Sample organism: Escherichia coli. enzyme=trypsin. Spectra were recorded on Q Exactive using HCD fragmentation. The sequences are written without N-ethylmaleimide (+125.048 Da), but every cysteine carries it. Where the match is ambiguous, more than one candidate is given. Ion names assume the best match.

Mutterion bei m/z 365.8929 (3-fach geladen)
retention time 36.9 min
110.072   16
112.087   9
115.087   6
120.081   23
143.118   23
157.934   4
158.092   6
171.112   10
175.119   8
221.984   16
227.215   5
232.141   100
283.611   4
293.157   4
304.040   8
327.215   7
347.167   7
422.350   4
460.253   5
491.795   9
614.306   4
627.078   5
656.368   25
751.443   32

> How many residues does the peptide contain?
Residues: 10.

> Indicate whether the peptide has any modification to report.
No, none to report.

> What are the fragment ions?
y1 +R: 175.12
y2 +G: 232.14
y3 +D: 347.17
y4 +I: 460.25
y6 +PV: 656.37
y9++ +GIR: 491.80
b2 +IG: 171.11
y1-NH3: 158.09
a2: 143.12
int GIR: 327.22
immonium R-NH3: 112.09

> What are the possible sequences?
- IGIRPVIDGR	very strong, 99%